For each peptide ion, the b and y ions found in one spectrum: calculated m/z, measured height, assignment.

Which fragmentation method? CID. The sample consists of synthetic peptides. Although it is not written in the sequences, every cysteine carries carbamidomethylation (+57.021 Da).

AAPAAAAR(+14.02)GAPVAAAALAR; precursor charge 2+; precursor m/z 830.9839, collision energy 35
240.13	2	b3
246.16	2	y2
311.17	6	b4
359.24	1	y3
376.21	1	b9(2+)
382.21	9	b5
411.73	2	b10(2+)
430.28	1	y4
453.25	9	b6
460.26	2	b11(2+)
501.31	3	y5
509.79	13	b12(2+)
524.28	6	b7
545.31	16	b13(2+)
569.35	2	y12(2+)
572.35	4	y6
580.83	25	b14(2+)
604.86	2	y13(2+)
616.35	9	b15(2+)
640.38	2	y14(2+)
643.39	5	y7
651.87	5	b16(2+)
675.90	3	y15(2+)
694.40	10	b8
708.41	3	b17(2+)
711.42	1	y16(2+)
742.46	1	y8
743.93	1	b18(2+)
751.42	18	b9
759.95	4	y17(2+)
795.47	4	y18(2+)
822.46	100	b10
839.51	26	y9
910.55	14	y10
967.57	65	y11
1018.58	6	b12
1089.62	7	b13
1160.65	7	b14
1231.69	6	b15
1302.73	7	b16
1415.81	4	b17
1486.85	19	b18

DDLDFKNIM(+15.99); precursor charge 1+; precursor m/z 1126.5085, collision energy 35
344.15	2	b3
393.18	1	y3
459.17	8	b4
521.28	10	y4
606.24	25	b5
668.34	31	y5
734.34	9	b6
783.37	6	y6
848.38	38	b7
896.45	24	y7
961.46	100	b8
1011.48	22	y8

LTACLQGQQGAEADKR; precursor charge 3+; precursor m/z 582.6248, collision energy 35
215.14	5	b2
303.21	9	y2
373.69	1	y7(2+)
418.24	1	y3
446.21	2	b4
489.28	1	y4
530.26	15	y10(2+)
559.29	3	b5
594.29	6	y11(2+)
650.83	20	y12(2+)
687.35	3	b6
730.85	29	y13(2+)
746.38	2	y7
766.37	100	y14(2+)
816.89	19	y15(2+)

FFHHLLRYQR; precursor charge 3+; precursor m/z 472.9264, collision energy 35
175.12	1	y1
285.13	3	b4(2+)
295.14	5	b2
311.67	3	y4(2+)
368.22	6	y5(2+)
424.76	18	y6(2+)
432.20	13	b3
466.24	5	y3
493.29	63	y7(2+)
561.82	100	y8(2+)
569.26	1	b4
635.35	11	y9(2+)
682.35	1	b5

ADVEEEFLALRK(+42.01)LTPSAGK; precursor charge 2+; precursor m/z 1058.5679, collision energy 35
362.20	3	y4
415.18	1	b4
459.26	52	y5
544.22	2	b5
560.30	21	y6
637.32	1	b11(2+)
648.90	1	y12(2+)
673.27	5	b6
722.38	5	b12(2+)
778.92	1	b13(2+)
786.96	6	y14(2+)
820.34	5	b7
829.44	6	b14(2+)
843.49	8	y8
851.48	10	y15(2+)
877.97	1	b15(2+)
916.00	5	y16(2+)
921.49	1	b16(2+)
933.42	5	b8
957.00	5	b17(2+)
965.54	57	y17(2+)
985.52	5	b18(2+)
999.59	20	y9
1004.46	7	b9
1023.05	3	y18(2+)
1112.68	15	y10
1117.54	4	b10
1183.72	22	y11
1273.64	12	b11
1296.80	12	y12
1443.75	17	b12
1556.83	53	b13
1572.91	3	y14
1657.88	100	b14
1701.95	2	y15
1841.96	4	b16
1913.00	7	b17
1970.02	3	b18

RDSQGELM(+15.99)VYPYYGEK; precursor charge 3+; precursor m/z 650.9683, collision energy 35
244.12	3	b4(2+)
272.14	4	b2
276.16	2	y2
330.16	1	y5(2+)
333.18	4	y3
337.15	2	b6(2+)
359.17	3	b3
378.68	16	y6(2+)
393.69	17	b7(2+)
460.21	35	y7(2+)
467.21	37	b8(2+)
487.23	6	b4
496.24	6	y4
509.75	6	y8(2+)
516.74	87	b9(2+)
544.25	6	b5
583.27	38	y9(2+)
598.27	52	b10(2+)
639.81	18	y10(2+)
659.30	4	y5
673.29	16	b6
704.33	9	y11(2+)
728.33	6	b12(2+)
732.84	4	y12(2+)
756.36	100	y6
786.37	30	b7
796.87	9	y13(2+)
809.86	6	b13(2+)
838.37	6	b14(2+)
840.38	2	y14(2+)
897.90	2	y15(2+)
902.90	15	b15(2+)
919.42	70	y7
933.41	13	b8
1018.49	28	y8
1032.48	20	b9
1165.52	4	y9
1195.54	4	b10
1278.61	1	y10

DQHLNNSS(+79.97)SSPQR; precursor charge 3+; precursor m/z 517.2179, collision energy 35
200.62	10	y3(2+)
244.09	10	b2
361.66	10	b6(2+)
400.23	80	y3
405.18	30	b7(2+)
414.67	30	y7(2+)
471.69	20	y8(2+)
487.26	30	y4
488.68	20	b8(2+)
494.24	10	b4
574.29	30	y5
575.71	40	b10(2+)
608.28	10	b5
653.78	100	y11(2+)
722.32	10	b6
741.29	10	y6

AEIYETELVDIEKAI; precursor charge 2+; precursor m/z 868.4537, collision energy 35
314.17	3	b3
331.23	6	y3
460.28	7	y4
477.23	3	b4
573.36	6	y5
606.28	9	b5
630.34	2	y11(2+)
688.39	41	y6
707.32	6	b6
711.87	2	y12(2+)
767.39	12	b13(2+)
768.41	7	y13(2+)
787.46	12	y7
802.91	100	b14(2+)
832.94	5	y14(2+)
836.37	14	b7
900.54	9	y8
949.45	18	b8
1029.58	5	y9
1048.52	53	b9
1130.63	9	y10
1163.55	11	b10
1259.67	8	y11
1276.63	18	b11
1405.67	22	b12
1422.74	6	y12
1533.77	7	b13
1535.82	3	y13
1604.81	4	b14

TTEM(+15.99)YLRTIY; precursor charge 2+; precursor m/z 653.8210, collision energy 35
295.17	1	y2
396.21	2	y3
456.22	6	b7(2+)
479.18	2	b4
488.25	5	y7(2+)
506.74	27	b8(2+)
552.31	10	y4
563.28	100	b9(2+)
603.30	1	y9(2+)
642.24	3	b5
665.40	2	y5
755.33	7	b6
828.46	3	y6
911.43	15	b7
975.50	3	y7
1012.48	18	b8
1104.54	2	y8
1125.56	11	b9

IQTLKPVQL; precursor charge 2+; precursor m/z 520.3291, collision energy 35
242.15	52	b2
260.16	6	y2
343.20	13	b3
390.75	3	b7(2+)
399.76	3	y7(2+)
454.78	73	b8(2+)
456.28	32	y4
463.79	10	y8(2+)
584.38	23	y5
697.46	16	y6
780.50	34	b7
798.51	100	y7
908.56	10	b8

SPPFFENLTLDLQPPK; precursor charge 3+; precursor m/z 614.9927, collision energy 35
185.09	2	b2
244.17	11	y2
282.14	2	b3
341.22	100	y3
349.20	1	y6(2+)
405.74	17	y7(2+)
429.21	10	b4
456.26	18	y8(2+)
469.28	29	y4
512.81	3	y9(2+)
569.83	41	y10(2+)
576.28	17	b5
582.36	27	y5
634.35	29	y11(2+)
697.39	69	y6
705.32	16	b6
707.88	2	y12(2+)
781.42	1	y13(2+)
810.47	53	y7
819.37	21	b7
829.94	17	y14(2+)
911.52	19	y8
932.45	30	b8
1033.50	18	b9
1146.58	10	b10
1261.61	24	b11

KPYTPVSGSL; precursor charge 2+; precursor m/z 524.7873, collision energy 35
219.13	13	y2
226.15	5	b2
276.16	7	y3
363.19	20	y4
387.21	6	b7(2+)
389.22	8	b3
415.72	4	b8(2+)
459.24	100	b9(2+)
462.26	3	y5
490.27	43	b4
559.31	39	y6
660.36	7	y7
686.39	56	b6
773.42	21	b7
823.42	5	y8
830.44	19	b8
917.47	27	b9
920.47	1	y9

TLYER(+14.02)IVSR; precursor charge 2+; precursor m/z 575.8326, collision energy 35
175.12	17	y1
215.14	29	b2
262.15	9	y2
322.71	100	y5(2+)
339.18	4	b5(2+)
361.22	23	y3
378.20	10	b3
387.24	7	y6(2+)
395.73	3	b6(2+)
445.26	10	b7(2+)
468.77	20	y7(2+)
474.30	42	y4
488.78	12	b8(2+)
507.24	7	b4
525.31	25	y8(2+)
644.42	8	y5
677.36	13	b5
773.46	4	y6
790.45	11	b6
889.51	46	b7
936.53	16	y7
976.55	60	b8

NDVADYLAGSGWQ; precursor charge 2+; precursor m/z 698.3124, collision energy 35
230.08	3	b2
329.15	24	b3
333.16	4	y2
390.18	12	y3
400.18	12	b4
477.21	10	y4
515.21	28	b5
534.23	95	y5
605.27	100	y6
678.27	67	b6
718.35	84	y7
791.36	65	b7
862.39	72	b8
881.42	50	y8
919.42	11	b9
996.44	23	y9
1006.45	26	b10
1063.47	6	b11
1067.48	18	y10
1249.55	26	b12